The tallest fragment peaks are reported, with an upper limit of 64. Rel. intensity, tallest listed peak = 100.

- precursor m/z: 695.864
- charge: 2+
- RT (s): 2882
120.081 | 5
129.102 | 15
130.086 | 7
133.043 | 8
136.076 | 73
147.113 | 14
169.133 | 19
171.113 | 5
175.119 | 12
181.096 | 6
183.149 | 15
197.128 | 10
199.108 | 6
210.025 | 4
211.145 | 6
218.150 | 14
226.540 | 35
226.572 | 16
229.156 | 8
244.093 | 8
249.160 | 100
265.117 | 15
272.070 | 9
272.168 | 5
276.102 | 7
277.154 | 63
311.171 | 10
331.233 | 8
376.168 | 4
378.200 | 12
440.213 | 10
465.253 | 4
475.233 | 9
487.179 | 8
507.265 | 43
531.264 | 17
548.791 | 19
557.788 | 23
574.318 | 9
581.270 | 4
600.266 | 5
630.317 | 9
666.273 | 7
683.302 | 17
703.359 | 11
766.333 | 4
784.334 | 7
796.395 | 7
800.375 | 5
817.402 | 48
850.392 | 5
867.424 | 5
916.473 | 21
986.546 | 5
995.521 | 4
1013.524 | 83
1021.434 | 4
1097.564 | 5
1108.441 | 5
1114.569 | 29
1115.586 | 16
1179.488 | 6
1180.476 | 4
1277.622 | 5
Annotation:
mz,ion
147.11,y1
218.15,y2
331.23,y3
703.36,y6
916.47,y8
1013.52,y9
507.27,y9(2+)
1114.57,y10
557.79,y10(2+)
1277.62,y11
277.15,b2
378.20,b3
574.32,b5
817.40,b7
129.10,y1-H2O
130.09,y1-NH3
995.52,y9-H2O
548.79,y10-H2O(2+)
630.32,y11-H2O(2+)
800.38,b7-NH3
249.16,a2
169.13,int. PV-CO
171.11,int. TP-CO
181.10,int. TP-H2O
197.13,int. PV
199.11,int. TP
244.09,int. NE
265.12,int. YT
311.17,int. PVN
440.21,int. PVNE
487.18,int. NENE
136.08,imm(Y)
Candidate: IYTPVNENEIAK - 99%
PTMs: none | Molecular formula: C62H99N15O21 | From protein: AAA family ATPase (CBS1_05155, A0ABX5QRX4) | Residues: 235-246 | Organism: Fervidobacterium changbaicum | Measured neutral mass: 1389.713 Da

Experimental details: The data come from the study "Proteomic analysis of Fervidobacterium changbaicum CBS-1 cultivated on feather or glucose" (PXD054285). Sample: Fervidobacterium changbaicum. Sample details: strain: CBS-1; genome: CP026721. Protease: trypsin. MS used: Orbitrap Exploris 480.